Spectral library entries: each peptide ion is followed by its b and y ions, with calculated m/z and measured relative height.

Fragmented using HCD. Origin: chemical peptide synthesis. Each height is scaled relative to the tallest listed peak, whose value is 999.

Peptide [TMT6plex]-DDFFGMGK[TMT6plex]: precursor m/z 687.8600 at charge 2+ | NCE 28
345.197 370 b1
376.276 190 y1
433.297 270 y2
460.224 999 b2
564.338 130 y3
607.292 260 b3
621.359 370 y4
754.361 200 b4
768.428 240 y5
811.382 80 b5
915.496 480 y6
942.423 90 b6
999.444 30 b7
1030.523 150 y7

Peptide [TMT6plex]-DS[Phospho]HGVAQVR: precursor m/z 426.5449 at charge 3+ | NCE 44
175.119 999 y1
274.187 160 y2
325.131 120 b3^2
345.197 759 b1
353.642 60 b4^2
402.246 190 y3
473.283 869 y4
572.352 240 y5
629.373 480 y6

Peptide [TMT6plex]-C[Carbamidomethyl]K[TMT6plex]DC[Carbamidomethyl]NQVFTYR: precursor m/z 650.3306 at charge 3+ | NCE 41
175.119 999 y1
338.182 100 y2
374.233 70 b2^2
390.201 110 b1
431.746 579 b3^2
439.230 110 y3
511.762 120 b4^2
568.783 370 b5^2
586.298 170 y4
632.813 609 b6^2
682.347 260 b7^2
685.367 120 y5
755.881 90 b8^2
813.425 100 y6
887.936 80 b10^2
927.468 80 y7
1087.499 360 y8
1136.559 60 b5
1202.526 60 y9

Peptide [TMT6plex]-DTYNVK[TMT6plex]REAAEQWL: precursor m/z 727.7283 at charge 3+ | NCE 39
132.102 180 y1
318.181 200 y2
345.197 999 b1
446.245 290 b2
590.342 350 b6^2
609.308 170 b3
668.393 90 b7^2
723.351 290 b4
732.914 130 b8^2
768.433 150 b9^2
803.951 130 b10^2
822.419 170 b5
868.470 629 y12^2
918.994 430 y13^2
932.502 390 b12^2

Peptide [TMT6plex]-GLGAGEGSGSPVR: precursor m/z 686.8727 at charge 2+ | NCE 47
175.119 999 y1
274.187 30 y2
287.192 569 b1
371.240 210 y3
400.276 260 b2
457.297 360 b3
458.272 50 y4
515.294 60 y5
528.334 310 b4
585.356 270 b5
602.326 30 y6
659.347 220 y7
714.398 200 b6
771.420 150 b7
788.390 20 y8
845.411 50 y9
858.452 90 b8
915.473 110 b9
916.448 70 y10
973.470 80 y11
1002.505 80 b10

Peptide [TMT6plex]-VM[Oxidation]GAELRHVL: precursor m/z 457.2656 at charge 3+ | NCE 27
132.102 70 y1
231.170 130 y2
319.211 130 y5^2
329.239 50 b1
368.229 20 y3
383.732 30 y6^2
419.251 20 y7^2
447.761 10 y8^2
476.274 20 b2
501.784 220 b7^2
524.330 70 y4
533.295 160 b3
570.313 999 b8^2
604.333 40 b4
619.847 150 b9^2
637.414 60 y5
733.375 50 b5
766.457 70 y6

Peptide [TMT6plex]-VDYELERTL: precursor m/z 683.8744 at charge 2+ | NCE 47
132.102 70 y1
233.150 120 y2
329.239 210 b1
389.251 220 y3
444.266 999 b2
518.293 110 y4
567.803 20 b7^2
607.329 380 b3
631.377 120 y5
736.371 699 b4
760.420 30 y6
849.456 120 b5
923.483 180 y7
978.498 70 b6
1038.510 40 y8

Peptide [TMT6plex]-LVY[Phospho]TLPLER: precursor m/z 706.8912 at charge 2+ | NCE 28
175.119 999 y1
304.162 300 y2
343.254 709 b1
442.323 290 b2
514.298 689 y4
685.352 310 b3
728.430 90 y6
786.400 110 b4
899.484 789 b5
971.460 150 y7
1070.528 420 y8
1109.621 200 b7
1238.663 430 b8

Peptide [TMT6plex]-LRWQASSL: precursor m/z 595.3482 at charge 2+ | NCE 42
132.102 696 y1
219.134 999 y2
306.166 76 y3
343.254 318 b1
407.250 863 b4^2
442.769 257 b5^2
486.285 605 b6^2
499.355 379 b2
529.801 333 b7^2
685.435 741 b3
813.493 212 b4
847.442 182 y7
884.530 106 b5
971.562 121 b6

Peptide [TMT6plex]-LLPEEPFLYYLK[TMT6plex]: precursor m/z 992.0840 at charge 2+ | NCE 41
343.254 999 b1
376.276 280 y1
456.338 480 b2
489.360 180 y2
553.391 10 b3
652.423 180 y3
682.434 100 b4
811.476 150 b5
815.486 140 y4
908.529 10 b6
928.570 50 y5
1055.597 50 b7
1075.639 20 y6
1168.682 30 b8
1172.692 70 y7
1331.745 10 b9
1527.830 20 y10

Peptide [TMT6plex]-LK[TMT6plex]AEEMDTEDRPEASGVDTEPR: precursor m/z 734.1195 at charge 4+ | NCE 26
272.172 749 y2
502.262 250 y4
638.355 250 b7^2
811.405 749 b18^3
888.102 999 b20^3

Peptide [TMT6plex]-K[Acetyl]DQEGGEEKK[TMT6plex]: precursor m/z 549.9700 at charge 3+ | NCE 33
252.689 140 y2^2
317.210 180 y3^2
376.276 999 y1
410.242 170 y5^2
438.753 519 y6^2
504.371 290 y2
515.303 240 b2
567.304 200 y8^2
633.413 160 y3
636.817 130 b9^2
643.361 190 b3
772.404 260 b4
886.447 130 b6
1015.489 180 b7
1144.532 140 b8